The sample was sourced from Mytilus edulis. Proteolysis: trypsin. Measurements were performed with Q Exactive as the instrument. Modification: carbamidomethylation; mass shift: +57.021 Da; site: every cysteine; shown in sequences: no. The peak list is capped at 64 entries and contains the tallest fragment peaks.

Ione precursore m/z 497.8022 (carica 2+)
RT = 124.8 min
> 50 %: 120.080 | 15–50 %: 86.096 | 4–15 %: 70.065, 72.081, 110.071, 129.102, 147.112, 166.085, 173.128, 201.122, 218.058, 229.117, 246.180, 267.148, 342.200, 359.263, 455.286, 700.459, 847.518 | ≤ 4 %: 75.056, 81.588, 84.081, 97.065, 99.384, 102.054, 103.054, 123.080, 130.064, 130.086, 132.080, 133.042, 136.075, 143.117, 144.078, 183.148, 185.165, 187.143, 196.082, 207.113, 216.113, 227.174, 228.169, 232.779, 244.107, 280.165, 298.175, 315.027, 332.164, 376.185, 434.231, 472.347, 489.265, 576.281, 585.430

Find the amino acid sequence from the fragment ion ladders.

Precursor m/z 497.8022 at 2+ works out to 993.590 Da neutral mass.

y series, read from the C-terminus, beginning at water plus a proton (19.018):
y1 147.112: +128.094 = K
y2 246.180: +99.068 = V
y3 359.263: +113.083 = L/I
y4 472.347: +113.084 = L/I
y5 585.430: +113.083 = L/I
y6 700.459: +115.029 = D
y7 847.518: +147.059 = F
The last y ion falls 147.08 short of MH+, which corresponds to F

The matched sequence, FFDILLVK, has a theoretical mass of 993.590 Da. The steps do not tell L from I, so the letters chosen there are not shown by the ladders.

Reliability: 99%
Ion assignments: {"y(1)": 147.112, "y(2)": 246.180, "y(3)": 359.263, "y(4)": 472.347, "y(5)": 585.430, "y(6)": 700.459, "y(7)": 847.518, "y(1)-H2O": 129.102, "y(1)-NH3": 130.086, "y(2)-H2O": 228.169, "a(2)": 267.148, "int DI-CO": 201.122, "int IL": 227.174, "int DI": 229.117, "int DIL": 342.200, "int FDI": 376.185, "int DILL": 455.286, "int FDIL": 489.265, "Imm-V": 72.081, "Imm-K-NH3": 84.081, "Imm-L/I": 86.096, "Imm-F": 120.080}